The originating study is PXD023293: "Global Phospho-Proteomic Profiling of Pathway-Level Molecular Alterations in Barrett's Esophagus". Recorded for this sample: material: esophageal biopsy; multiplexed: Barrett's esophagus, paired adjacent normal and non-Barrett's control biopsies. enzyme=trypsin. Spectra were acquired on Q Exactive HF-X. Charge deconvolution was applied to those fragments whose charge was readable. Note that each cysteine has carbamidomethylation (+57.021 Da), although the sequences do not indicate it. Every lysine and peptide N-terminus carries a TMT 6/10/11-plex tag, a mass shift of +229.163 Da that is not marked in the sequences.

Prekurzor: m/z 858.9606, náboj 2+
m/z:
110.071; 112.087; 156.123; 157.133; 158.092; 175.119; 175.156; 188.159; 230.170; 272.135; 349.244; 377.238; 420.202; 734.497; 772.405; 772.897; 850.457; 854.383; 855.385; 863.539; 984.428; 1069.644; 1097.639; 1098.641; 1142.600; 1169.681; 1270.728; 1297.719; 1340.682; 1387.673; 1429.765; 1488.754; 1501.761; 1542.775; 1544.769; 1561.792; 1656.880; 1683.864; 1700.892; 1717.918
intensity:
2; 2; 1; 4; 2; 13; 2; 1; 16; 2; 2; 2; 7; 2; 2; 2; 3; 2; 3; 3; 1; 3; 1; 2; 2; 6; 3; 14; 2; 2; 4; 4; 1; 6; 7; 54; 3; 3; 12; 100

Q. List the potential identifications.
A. FKESFAEMNR [99%]

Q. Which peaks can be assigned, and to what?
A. 112.09 Imm-R-NH3, 158.09 y1-NH3, 175.12 y1, 230.17 cleaved tag, 272.14 y2-NH3, 349.24 a1, 377.24 b1, 420.20 y3, 734.50 b2, 854.38 y7, 863.54 b3, 1069.64 a5, 1097.64 b5, 1297.72 b7, 1340.68 y9

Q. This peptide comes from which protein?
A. Cytochrome c oxidase subunit 4 isoform 1, mitochondrial (COX4I1, P13073), residues 86 to 95.

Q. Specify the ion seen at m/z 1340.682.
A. m/z 1340.682 is assigned as y9, that is, the last 9 residues (KESFAEMNR), charge 1+.

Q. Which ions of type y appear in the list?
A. y1, y3, y7 and y9.

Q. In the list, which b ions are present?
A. b1, b2, b3, b5 and b7.